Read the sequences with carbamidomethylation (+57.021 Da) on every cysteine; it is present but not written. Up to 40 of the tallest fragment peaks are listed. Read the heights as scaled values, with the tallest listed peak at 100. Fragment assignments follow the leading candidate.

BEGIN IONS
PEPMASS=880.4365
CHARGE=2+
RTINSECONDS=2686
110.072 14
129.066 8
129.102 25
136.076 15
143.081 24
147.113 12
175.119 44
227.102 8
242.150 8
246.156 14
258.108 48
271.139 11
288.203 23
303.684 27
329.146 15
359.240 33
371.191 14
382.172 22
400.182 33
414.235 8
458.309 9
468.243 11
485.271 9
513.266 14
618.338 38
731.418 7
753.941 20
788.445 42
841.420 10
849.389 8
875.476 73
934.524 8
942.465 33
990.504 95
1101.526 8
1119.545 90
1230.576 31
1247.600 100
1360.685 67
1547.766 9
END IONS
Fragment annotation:
mz,ion
129.07,int(AG)
143.08,b2
175.12,y1
242.15,int(LQ)
246.16,y2
258.11,int(QE)
271.14,b4
329.15,int(AAGE)
359.24,y3
371.19,int(ELQ)
382.17,b5-H2O
400.18,b5
458.31,y4
485.27,a6
513.27,b6
618.34,y5
731.42,y6
788.45,y7
875.48,y8
990.50,y9
1101.53,y10-H2O
1119.55,y10
1230.58,y11-NH3
1247.60,y11
1360.69,y12
Possible identities:
1. AAAGELQEDSGLCVLAR | 99%
Modifications: only the fixed ones
Monoisotopic mass: 1758.8570 Da
Share of listed intensity explained: 79%
Bond coverage: 14 of 16
Species: Homo sapiens

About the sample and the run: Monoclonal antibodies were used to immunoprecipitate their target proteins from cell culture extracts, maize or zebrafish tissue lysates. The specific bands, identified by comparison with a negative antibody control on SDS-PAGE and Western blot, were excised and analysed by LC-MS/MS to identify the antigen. Recorded for this sample: material: SDS-PAGE gel band of immunoprecipitate; treatment: immunoprecipitation with monoclonal antibody; extract: antibody pull-down, in-gel digest. The proteins had been digested by trypsin. Which fragmentation method? HCD.